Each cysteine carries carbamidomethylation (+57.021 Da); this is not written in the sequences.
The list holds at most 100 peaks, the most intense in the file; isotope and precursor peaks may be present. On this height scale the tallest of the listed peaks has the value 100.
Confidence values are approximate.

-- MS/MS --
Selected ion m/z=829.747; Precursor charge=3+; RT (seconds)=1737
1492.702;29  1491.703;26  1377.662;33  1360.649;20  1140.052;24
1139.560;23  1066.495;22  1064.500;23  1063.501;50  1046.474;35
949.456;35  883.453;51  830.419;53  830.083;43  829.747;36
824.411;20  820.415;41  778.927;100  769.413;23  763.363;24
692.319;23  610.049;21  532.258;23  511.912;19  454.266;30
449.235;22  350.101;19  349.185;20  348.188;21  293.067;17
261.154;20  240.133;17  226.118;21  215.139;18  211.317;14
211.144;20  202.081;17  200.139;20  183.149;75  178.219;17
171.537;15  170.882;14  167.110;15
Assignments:
183.149	a2
202.081	NS internal
211.144	b2
261.154	y2
348.188	y3
449.235	y4
454.266	b4
532.258	y9++
692.319	y6
769.413	b7
820.415	y7
829.747	precursor+++
830.083	precursor+++ iso1
830.419	precursor+++ iso2
883.453	b8
949.456	y8
1046.474	y9-NH3
1063.501	y9
1064.500	y9 iso1
1066.495	y19-NH3++
1377.662	y12
1491.703	y13
1492.702	y13 iso1
Candidate: [Delta:H(2)C(2)]-ALKDSLDNLNSNLNEKENTSNK 90%
Monoisotopic mass: 2486.2249 Da; Share of listed intensity explained: 62%; Backbone bonds with an ion: 13 of 21; From protein: Uncharacterized protein (Fjoh_2052, A5FI92); Position in protein: 62-83; Residues the ladder does not order: A1-L2, K3-D4, S5-D7, S11-L13, E17-N18, N21-K22

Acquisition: Material from Flavobacterium johnsoniae UW101 was analysed. Peptides were produced with trypsin as the protease. Analysis was carried out on Orbitrap Fusion Lumos.